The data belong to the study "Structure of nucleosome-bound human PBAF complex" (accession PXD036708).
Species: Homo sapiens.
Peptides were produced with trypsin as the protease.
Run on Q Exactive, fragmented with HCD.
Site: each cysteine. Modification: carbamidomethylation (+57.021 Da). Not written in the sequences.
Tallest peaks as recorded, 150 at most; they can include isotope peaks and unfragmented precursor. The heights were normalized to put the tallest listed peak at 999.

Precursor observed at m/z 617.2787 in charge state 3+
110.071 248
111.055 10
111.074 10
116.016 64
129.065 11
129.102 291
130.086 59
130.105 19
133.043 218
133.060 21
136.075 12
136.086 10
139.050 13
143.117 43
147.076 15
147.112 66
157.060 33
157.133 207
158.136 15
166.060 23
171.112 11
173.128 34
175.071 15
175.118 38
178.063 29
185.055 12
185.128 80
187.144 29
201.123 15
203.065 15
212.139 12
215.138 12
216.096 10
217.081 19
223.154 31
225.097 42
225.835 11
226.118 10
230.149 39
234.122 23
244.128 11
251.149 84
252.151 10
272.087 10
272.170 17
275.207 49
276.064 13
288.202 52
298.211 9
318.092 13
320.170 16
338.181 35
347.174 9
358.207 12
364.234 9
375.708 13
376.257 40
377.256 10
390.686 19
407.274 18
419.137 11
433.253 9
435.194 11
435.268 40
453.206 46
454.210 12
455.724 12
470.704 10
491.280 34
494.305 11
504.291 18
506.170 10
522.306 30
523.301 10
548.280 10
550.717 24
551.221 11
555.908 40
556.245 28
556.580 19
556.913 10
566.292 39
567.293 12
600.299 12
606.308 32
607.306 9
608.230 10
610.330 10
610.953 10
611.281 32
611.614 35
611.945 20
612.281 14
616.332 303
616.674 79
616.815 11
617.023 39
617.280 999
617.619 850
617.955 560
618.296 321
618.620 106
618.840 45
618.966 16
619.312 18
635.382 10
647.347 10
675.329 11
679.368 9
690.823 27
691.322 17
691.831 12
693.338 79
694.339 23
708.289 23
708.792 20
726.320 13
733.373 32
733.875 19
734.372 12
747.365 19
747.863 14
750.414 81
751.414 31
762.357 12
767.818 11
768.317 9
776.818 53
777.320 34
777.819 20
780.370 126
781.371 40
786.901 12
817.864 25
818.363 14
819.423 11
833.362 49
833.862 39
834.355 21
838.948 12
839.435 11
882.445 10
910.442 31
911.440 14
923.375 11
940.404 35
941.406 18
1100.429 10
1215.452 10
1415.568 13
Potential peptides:
- AILHSIDCCSSDDTKK, 90%
Modified residues: only the fixed ones | Molecular formula: C74H124N22O29S2 | Theoretical neutral mass: 1848.8346 Da | Mass error: -11.0 ppm | Backbone bonds with an ion: 14 of 15 | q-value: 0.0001 | Organism: Homo sapiens | Observed mass: 1848.814 Da
Labelled peaks: 110.071 -> imm H, 111.074 -> imm H iso1, 129.102 -> y1-18, 130.086 -> y1-17, 130.105 -> y1-18 iso1, 133.043 -> imm C(cam), 147.076 -> SS-28 internal, 147.112 -> y1, 157.060 -> SS-18 internal, 157.133 -> a2, 158.136 -> a2 iso1, 173.128 -> SI-28 internal, 175.071 -> SS internal, 185.055 -> SD-18 internal, 185.128 -> b2, 201.123 -> SI internal, 203.065 -> SD internal, 212.139 -> TK-18 internal, 217.081 -> DT internal, 223.154 -> LH-28 internal, 225.097 -> HS internal, 230.149 -> TK internal, 251.149 -> LH internal, 252.151 -> LH internal iso1, 275.207 -> y2, 276.064 -> DC internal, 298.211 -> b3, 318.092 -> SDD internal, 320.170 -> LHS-18 internal, 338.181 -> LHS internal, 347.174 -> y6^2+, 364.234 -> ILH internal, 375.708 -> b7^2+, 376.257 -> y3, 377.256 -> y3 iso1, 390.686 -> y7^2+, 407.274 -> a4, 419.137 -> SDDT internal, 435.268 -> b4, 453.206 -> HSID internal, 454.210 -> HSID internal iso1, 455.724 -> b8^2+, 470.704 -> y8^2+, 491.280 -> y4, 494.305 -> a5, 504.291 -> b5-18, 522.306 -> b5, 550.717 -> y9^2+, 551.221 -> y9^2+ iso1, 555.908 -> y14^3+, 556.245 -> y14^3+ iso1, 556.580 -> y14^3+ iso2, 556.913 -> y14^3+ iso3, 606.308 -> y5, 608.230 -> y10^2+, 611.281 -> parent-18^3+, 611.614 -> parent-18^3+ iso1, 611.945 -> parent-18^3+ iso2, 612.281 -> parent-18^3+ iso3, 617.280 -> parent^3+, 617.619 -> parent^3+ iso1, 617.955 -> parent^3+ iso2, 635.382 -> b6, 675.329 -> y6-18, 693.338 -> y6, 694.339 -> y6 iso1, 708.289 -> y12^2+, 708.792 -> y12^2+ iso1, 750.414 -> b7, 751.414 -> b7 iso1, 762.357 -> y7-18, 767.818 -> y13-18^2+, 768.317 -> y13-18^2+ iso1, 776.818 -> y13^2+, 777.320 -> y13^2+ iso1, 777.819 -> y13^2+ iso2, 780.370 -> y7, 781.371 -> y7 iso1, 833.362 -> y14^2+, 833.862 -> y14^2+ iso1, 882.445 -> a8, 910.442 -> b8, 911.440 -> b8 iso1, 923.375 -> y8-17, 940.404 -> y8, 941.406 -> y8 iso1, 1100.429 -> y9, 1215.452 -> y10, 1415.568 -> y12